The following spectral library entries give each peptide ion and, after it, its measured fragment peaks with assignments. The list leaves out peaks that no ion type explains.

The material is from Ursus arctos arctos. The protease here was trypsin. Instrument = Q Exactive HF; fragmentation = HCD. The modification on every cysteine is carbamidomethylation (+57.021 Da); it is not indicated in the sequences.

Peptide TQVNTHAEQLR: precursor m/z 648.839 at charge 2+
1) 110.072 5 "imm(H)"
2) 175.120 15 "y1"
3) 202.120 5 "a2"
4) 212.104 6 "b2-H2O"
5) 214.120 4 "int VN"
6) 230.114 100 "b2"
7) 288.204 4 "y2"
8) 329.183 13 "b3"
9) 377.205 12 "y6++"
10) 416.263 12 "y3"
11) 427.729 8 "y7++"
12) 443.228 4 "b4"
13) 475.745 4 "y8-H2O++"
14) 476.240 5 "y8-NH3++"
15) 484.751 13 "y8++"
16) 525.281 5 "y9-H2O++"
17) 525.773 6 "y9-NH3++"
18) 534.285 24 "y9++"
19) 545.307 16 "y4"
20) 589.310 6 "y10-H2O++"
21) 589.803 12 "y10-NH3++"
22) 598.314 4 "y10++"
23) 616.344 45 "y5"
24) 639.834 11 "prec-H2O++"
25) 640.328 12 "prec-NH3++"
26) 753.403 50 "y6"
27) 854.451 35 "y7"
28) 950.483 5 "y8-H2O"
29) 951.470 11 "y8-NH3"
30) 968.495 70 "y8"
31) 1050.542 8 "y9-NH3"
32) 1067.563 61 "y9"
Posterior probability: 99%

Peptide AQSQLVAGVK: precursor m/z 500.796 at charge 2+
1) 72.082 34 "imm(V)"
2) 84.045 12 "imm(Q-NH3)"
3) 84.082 17 "imm(K-NH3)"
4) 86.097 15 "imm(L/I)"
5) 101.072 10 "imm(Q)"
6) 129.103 32 "y1-H2O"
7) 130.087 16 "y1-NH3"
8) 147.113 32 "y1"
9) 172.109 9 "a2"
10) 183.077 76 "b2-NH3"
11) 200.104 73 "b2"
12) 216.099 26 "int QS"
13) 246.182 7 "y2"
14) 287.135 9 "b3"
15) 303.204 35 "y3"
16) 329.183 26 "int SQL"
17) 341.219 9 "int QLV"
18) 374.241 61 "y4"
19) 456.270 17 "y9-H2O++"
20) 473.310 43 "y5"
21) 586.394 35 "y6"
22) 697.429 10 "y7-NH3"
23) 714.454 13 "y7"
24) 801.486 100 "y8"
25) 912.518 13 "y9-NH3"
Posterior probability: 99%